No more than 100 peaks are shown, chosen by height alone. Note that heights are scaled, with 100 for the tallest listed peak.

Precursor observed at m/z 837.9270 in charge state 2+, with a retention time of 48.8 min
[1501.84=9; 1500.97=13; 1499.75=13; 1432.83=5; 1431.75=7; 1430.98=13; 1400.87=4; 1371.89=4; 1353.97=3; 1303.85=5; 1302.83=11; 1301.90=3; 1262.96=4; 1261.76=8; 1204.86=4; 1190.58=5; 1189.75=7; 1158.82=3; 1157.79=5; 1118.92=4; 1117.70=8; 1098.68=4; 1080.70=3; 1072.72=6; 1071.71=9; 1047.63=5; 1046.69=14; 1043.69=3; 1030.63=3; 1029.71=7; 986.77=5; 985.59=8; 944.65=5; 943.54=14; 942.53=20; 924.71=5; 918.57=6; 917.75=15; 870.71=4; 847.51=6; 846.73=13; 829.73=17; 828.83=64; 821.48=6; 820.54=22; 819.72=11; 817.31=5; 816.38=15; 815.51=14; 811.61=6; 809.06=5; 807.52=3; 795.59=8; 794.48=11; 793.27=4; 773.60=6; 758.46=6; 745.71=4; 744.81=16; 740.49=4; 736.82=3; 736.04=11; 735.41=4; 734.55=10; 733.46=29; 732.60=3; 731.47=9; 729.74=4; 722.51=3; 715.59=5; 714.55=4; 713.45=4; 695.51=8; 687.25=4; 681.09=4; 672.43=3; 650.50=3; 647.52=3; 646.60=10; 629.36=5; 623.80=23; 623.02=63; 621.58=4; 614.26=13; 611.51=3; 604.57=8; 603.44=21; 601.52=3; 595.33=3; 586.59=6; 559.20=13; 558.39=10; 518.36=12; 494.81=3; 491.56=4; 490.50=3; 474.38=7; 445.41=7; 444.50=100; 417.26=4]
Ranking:
  ADVQGSAEALSQTLER | 90%
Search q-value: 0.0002
Order taken from the database: A1-Q4, T13-R16
Assigned peaks:
* 518.36 = y4
* 558.39 = b6
* 601.52 = a7
* 611.51 = b7-H2O
* 646.60 = y5
* 647.52 = y5 iso1
* 715.59 = y6-H2O
* 733.46 = y6
* 734.55 = y6 iso1
* 740.49 = b8-H2O
* 758.46 = b8
* 811.61 = b9-H2O
* 828.83 = prec-H2O++
* 846.73 = y7
* 917.75 = y8
* 918.57 = y8 iso1
* 924.71 = b10-H2O
* 942.53 = b10
* 943.54 = b10 iso1
* 1046.69 = y9
* 1047.63 = y9 iso1
* 1117.70 = y10
* 1157.79 = b12
* 1158.82 = b12 iso1
* 1204.86 = y11
* 1261.76 = y12
* 1353.97 = b14-H2O

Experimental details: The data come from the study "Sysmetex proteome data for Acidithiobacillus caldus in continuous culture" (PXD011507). The sample material stems from Acidithiobacillus caldus. Reference proteome of the acidophilic sulfur-oxidising bacterium Acidithiobacillus caldus grown axenically in continuous culture, part of a biomining project studying planktonic and biofilm cells of single and mixed acidophile cultures on chalcopyrite. Sample details: strain: DSM 8584; genome: GCF_000175575.2; setting: axenic continuous culture, 38 °C; medium: Mackintosh basal salt medium with 5 mM potassium tetrathionate, pH 2.0. Enzyme: trypsin. Spectra were acquired by CID fragmentation; the instrument was LTQ Orbitrap Elite. Fragment m/z values are accurate only to about 0.5.